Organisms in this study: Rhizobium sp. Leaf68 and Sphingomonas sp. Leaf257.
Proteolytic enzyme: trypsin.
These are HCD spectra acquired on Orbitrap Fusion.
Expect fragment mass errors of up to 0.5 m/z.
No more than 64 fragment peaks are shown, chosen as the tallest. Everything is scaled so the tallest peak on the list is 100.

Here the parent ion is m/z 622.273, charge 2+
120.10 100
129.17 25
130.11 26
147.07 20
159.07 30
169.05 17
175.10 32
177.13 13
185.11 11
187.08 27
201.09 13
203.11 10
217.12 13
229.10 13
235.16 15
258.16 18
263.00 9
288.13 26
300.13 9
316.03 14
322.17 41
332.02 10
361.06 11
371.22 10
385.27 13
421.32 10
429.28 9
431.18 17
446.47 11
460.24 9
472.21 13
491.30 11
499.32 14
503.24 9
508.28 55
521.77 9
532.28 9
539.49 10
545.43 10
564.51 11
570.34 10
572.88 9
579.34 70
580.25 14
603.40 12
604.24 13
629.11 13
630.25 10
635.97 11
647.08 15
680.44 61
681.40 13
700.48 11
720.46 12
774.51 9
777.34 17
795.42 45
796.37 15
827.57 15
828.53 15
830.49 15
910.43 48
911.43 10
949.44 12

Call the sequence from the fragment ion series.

Charge 2+ and m/z 622.273 put the neutral mass of the precursor at 1242.531 Da.

Take water plus a proton (19.018) as the start and read the y series from the C-terminus:
y1 175.10: +156.08 = R
y2 322.17: +147.07 = F
y3 508.28: +186.11 = W
y4 579.34: +71.06 = A
y5 680.44: +101.10 = T
y6 795.42: +114.98 = D
y7 910.43: +115.01 = D
MH+ minus the last y ion: 333.11 = a gap that may be F + W, or M(+15.99) + W (this step gives no order)

That gives [333.11 Da]DDTAWFR; these steps do not settle the rest.

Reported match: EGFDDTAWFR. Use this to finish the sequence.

- EGF: calculated 333.132, observed 333.11
Calculated mass 1242.531 Da; observed 1242.531 Da.

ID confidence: 0.99
Ion assignments: imm. F (120.10), y4 (579.34), y5 (680.44), y3 (508.28), y7 (910.43), y6 (795.42), y2 (322.17), y1 (175.10), b2 (187.08), y6-H2O (777.34), b4-H2O (431.18), b2-H2O (169.05), y6 13C (796.37), y4 13C (580.25), y5 13C (681.40), y3-NH3 (491.30), y7 13C (911.43)